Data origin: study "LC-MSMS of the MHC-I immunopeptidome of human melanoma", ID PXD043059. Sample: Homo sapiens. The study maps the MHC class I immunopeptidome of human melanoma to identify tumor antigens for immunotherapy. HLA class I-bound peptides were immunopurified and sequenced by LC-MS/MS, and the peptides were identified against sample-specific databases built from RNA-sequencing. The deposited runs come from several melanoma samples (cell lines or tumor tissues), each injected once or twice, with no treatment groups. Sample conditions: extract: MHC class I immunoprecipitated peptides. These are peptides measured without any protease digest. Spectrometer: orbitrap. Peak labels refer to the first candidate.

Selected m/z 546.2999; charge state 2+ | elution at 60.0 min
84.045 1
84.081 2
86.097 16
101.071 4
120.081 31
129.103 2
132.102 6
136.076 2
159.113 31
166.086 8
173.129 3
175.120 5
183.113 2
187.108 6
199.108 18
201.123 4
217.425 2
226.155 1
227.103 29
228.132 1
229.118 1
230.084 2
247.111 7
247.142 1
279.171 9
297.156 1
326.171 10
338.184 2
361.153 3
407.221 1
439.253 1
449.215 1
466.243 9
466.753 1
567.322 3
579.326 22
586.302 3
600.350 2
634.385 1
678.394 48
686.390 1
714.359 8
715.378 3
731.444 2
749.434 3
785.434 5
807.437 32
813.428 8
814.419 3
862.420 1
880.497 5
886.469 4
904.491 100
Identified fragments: 132.102 (y1 +L) | 279.171 (y2 +F) | 731.444 (y6) | 247.111 (b2 +VM(+15.99)) | 361.153 (b3 +N) | 586.302 (b5 +PK) | 714.359 (b6 +Q) | 813.428 (b7 +V) | 407.221 (b7²⁺) | 183.113 (b2-CH4SO) | 297.156 (b3-CH4SO) | 749.434 (b7-CH4SO) | 785.434 (a7) | 84.045 (imm(Q-NH3)) | 84.081 (imm(K-NH3)) | 86.097 (imm(L/I)) | 101.071 (imm(Q)) | 120.081 (imm(F))
Proposed sequence: VM(+15.99)NPKQVFL
Posterior probability: 99%
Precursor mass error: +0.7 ppm
Cleavages seen: 6 of 8
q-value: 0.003
Observed mass: 1090.585 Da